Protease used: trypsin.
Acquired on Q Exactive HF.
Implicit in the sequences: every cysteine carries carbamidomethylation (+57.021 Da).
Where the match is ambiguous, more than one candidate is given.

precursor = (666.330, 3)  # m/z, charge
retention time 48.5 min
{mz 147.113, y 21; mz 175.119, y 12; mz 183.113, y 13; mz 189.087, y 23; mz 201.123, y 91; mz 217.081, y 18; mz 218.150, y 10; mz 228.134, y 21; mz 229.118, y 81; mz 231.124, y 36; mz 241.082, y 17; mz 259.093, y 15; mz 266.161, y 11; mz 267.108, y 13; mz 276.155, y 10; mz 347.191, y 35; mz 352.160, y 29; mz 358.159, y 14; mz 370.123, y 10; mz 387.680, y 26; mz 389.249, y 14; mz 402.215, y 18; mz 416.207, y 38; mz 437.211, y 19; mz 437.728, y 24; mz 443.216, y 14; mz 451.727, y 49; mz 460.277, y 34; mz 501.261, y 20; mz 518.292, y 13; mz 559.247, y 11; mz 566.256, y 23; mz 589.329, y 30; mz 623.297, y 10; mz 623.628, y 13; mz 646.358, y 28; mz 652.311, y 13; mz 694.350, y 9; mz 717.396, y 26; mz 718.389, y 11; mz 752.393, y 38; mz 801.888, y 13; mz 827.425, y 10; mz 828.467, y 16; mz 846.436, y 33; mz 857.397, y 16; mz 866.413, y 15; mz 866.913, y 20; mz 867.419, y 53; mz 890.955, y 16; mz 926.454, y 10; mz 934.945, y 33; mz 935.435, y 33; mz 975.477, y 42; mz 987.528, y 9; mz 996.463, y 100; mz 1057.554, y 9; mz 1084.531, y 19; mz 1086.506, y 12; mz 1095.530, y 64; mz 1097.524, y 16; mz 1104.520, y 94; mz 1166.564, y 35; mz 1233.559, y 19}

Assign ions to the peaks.
175.119 is y1+ +R; 389.249 is y3+ +TI; 518.292 is y4+ +E; 589.329 is y5+ +A; 752.393 is y6+ +Y; 867.419 is y7+ +D; 996.463 is y8+ +E; 1095.530 is y9+ +V; 1166.564 is y10+ +A; 652.311 is y11++ +H; 801.888 is y14++ +GLE; 866.413 is y15++ +E; 934.945 is y16++ +H; 623.628 is y16+++; 266.161 is b2+ +KH; 694.350 is b6+; 416.207 is b7++ +H; 451.727 is b8++ +A; 501.261 is b9++ +V; 623.297 is b11++ +ED; 857.397 is y15-H2O++; 443.216 is b8-NH3++; 437.211 is internal HEGL; 866.913 is y15++ iso1

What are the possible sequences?
KHEGLEHAVEDYAETIR [confident]